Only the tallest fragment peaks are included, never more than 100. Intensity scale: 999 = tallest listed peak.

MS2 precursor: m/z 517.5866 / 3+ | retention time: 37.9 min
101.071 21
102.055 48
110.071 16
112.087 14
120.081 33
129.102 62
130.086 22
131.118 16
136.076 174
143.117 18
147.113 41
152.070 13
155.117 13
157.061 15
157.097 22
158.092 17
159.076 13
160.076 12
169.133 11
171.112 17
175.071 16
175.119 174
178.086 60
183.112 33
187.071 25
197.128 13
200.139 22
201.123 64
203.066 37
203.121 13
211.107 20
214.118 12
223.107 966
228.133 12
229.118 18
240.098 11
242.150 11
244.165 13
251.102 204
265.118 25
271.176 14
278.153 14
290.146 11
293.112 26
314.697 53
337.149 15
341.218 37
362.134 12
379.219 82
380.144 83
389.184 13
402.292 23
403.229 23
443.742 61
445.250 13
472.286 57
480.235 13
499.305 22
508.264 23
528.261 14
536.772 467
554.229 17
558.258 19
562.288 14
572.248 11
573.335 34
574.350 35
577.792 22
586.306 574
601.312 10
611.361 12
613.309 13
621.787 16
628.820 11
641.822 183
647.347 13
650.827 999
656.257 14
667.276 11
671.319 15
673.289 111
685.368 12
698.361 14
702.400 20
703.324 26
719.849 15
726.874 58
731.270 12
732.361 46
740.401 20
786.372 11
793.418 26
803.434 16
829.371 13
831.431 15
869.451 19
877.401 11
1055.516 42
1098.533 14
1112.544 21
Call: SYEVGEEERPTVR (99%)
Modifications: none | Formula: C65H103N19O25 | Error: +0.5 ppm | Share of listed intensity explained: 78% | Cleavages seen: 10 of 12 | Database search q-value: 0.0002 | From protein: Fe2OG dioxygenase domain-containing protein (Mp_1g11700, A0AAF6AP35) | Position in protein: 100-112 | Organism: Marchantia polymorpha | Observed mass: 1549.738 Da
What each peak is:
175.119 y1
472.286 y4
314.697 y5 2+
379.219 y6 2+
443.742 y7 2+
508.264 y8 2+
536.772 y9 2+
586.306 y10 2+
650.827 y11 2+
732.361 y12 2+
251.102 b2
380.144 b3
158.092 y1-NH3
228.133 y4-NH3 2+
611.361 y5-NH3
740.401 y6-NH3
869.451 y7-NH3
1055.516 y9-NH3
528.261 y9-NH3 2+
577.792 y10-NH3 2+
641.822 y11-H2O 2+
362.134 b3-H2O
223.107 a2
129.102 int. VG-CO
157.097 int. VG
159.076 int. GE-CO
183.112 int. TV-H2O
187.071 int. GE
201.123 int. TV
211.107 int. EV-H2O
229.118 int. EV
265.118 int. YE-CO
293.112 int. YE
102.055 E immonium
112.087 R-NH3 immonium
136.076 Y immonium

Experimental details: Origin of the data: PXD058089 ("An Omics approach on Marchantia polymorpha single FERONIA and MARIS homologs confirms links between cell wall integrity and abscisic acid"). Sample: Marchantia polymorpha. The study compares Marchantia polymorpha knock-down mutants of the FERONIA homolog (Mpfer-1) and the MARIS homolog (Mpmri-1) with wild-type Tak-1 and Tak-2 by transcriptomics and proteomics. It asks how these cell wall integrity components regulate defense and abscisic acid responses. Conditions of this sample: run type: fraction series; material: thallus with rhizoids; pooled conditions: Tak-1, Tak-2, Mpfer-1, Mpmri-1; extract: strong cation exchange fractionation; fraction: SCX fraction 7. The peptides result from digestion with trypsin. Instrument: Q Exactive Plus; fragmentation: HCD.